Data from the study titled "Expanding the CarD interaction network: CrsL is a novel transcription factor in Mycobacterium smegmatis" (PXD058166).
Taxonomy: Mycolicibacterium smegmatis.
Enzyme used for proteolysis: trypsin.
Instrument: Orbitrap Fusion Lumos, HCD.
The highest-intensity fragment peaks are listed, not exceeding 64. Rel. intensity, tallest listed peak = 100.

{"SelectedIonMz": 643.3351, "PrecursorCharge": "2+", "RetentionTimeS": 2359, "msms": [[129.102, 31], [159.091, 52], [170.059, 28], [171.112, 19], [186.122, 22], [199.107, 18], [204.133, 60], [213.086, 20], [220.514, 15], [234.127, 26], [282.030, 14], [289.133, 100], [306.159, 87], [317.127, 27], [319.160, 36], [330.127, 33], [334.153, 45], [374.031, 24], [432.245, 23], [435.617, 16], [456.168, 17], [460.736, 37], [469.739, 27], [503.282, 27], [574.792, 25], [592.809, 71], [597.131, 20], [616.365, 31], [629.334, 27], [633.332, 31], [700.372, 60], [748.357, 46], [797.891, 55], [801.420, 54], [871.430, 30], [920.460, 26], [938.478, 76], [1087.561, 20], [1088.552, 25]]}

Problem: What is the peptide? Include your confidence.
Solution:
  TPDDQILALDGK (99%)

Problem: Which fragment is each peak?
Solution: 129.102 [y1-18] | 171.112 [a2] | 186.122 [y2-18] | 199.107 [b2] | 204.133 [y2] | 319.160 [y3] | 432.245 [y4] | 456.168 [int(PDDQ)] | 503.282 [y5] | 592.809 [y11^2] | 616.365 [y6] | 1087.561 [y10]

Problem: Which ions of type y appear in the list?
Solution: y2, y3, y4, y5, y6, y10 and y11.

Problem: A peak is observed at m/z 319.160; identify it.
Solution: Peak m/z 319.160 -> y3: the last 3 residues (DGK), charge 1+.

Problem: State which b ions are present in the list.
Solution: b2.